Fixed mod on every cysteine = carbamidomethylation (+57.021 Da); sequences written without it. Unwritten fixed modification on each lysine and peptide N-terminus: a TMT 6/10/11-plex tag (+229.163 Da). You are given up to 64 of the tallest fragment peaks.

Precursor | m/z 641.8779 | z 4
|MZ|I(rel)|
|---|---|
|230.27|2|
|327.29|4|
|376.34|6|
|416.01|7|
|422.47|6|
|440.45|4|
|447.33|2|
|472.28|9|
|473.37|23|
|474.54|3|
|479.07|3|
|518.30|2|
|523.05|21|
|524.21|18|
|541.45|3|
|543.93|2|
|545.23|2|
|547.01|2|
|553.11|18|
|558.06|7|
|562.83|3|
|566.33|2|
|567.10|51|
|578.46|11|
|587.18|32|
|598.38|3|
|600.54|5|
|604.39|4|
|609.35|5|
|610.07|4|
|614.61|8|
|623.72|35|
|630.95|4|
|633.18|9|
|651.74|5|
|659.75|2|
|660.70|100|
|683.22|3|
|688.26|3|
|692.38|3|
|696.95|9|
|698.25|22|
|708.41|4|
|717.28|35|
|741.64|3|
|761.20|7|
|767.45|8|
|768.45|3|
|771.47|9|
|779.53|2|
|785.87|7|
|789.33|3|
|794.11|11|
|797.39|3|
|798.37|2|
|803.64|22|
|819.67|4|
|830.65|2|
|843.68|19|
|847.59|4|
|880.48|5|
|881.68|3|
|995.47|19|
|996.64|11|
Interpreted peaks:
mz,ion
376.34,y1+ +K
473.37,y2+ +P
830.65,y3+ +K
472.28,y4++ +I
523.05,y5++ +T
587.18,y6++ +Q
660.70,y7++ +F
717.28,y8++ +L
604.39,b3+ +ICT
767.45,b4+ +Y
880.48,b5+ +I
995.47,b6+ +D
567.10,b7++ +H
623.72,b8++ +L
696.95,b9++ +F
698.25,b13+++
474.54,y2+ M+1
768.45,b4+ M+1
881.68,b5+ M+1
996.64,b6+ M+1
ID: ICTYIDHLFQTIKPK, 99%
Calculated monoisotopic mass: 2563.4805 Da
Intensity explained: 61%
Source protein: 5'-3' exoribonuclease 1 (XRN1, P22147)
Protein positions: 64-78
Protein's organism: Saccharomyces cerevisiae
Measured neutral mass: 2563.482 Da
Order not fixed by the main ion series: I1-T3

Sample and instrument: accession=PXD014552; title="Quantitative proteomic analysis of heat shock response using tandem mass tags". The sample was taken from Saccharomyces cerevisiae. Conditions of this sample: run type: fraction series; method: TMT 2-plex, multinotch SPS-MS3, Orbitrap Fusion; fraction: super-fraction 11. MS2 resolution: low (0.5 m/z tolerance).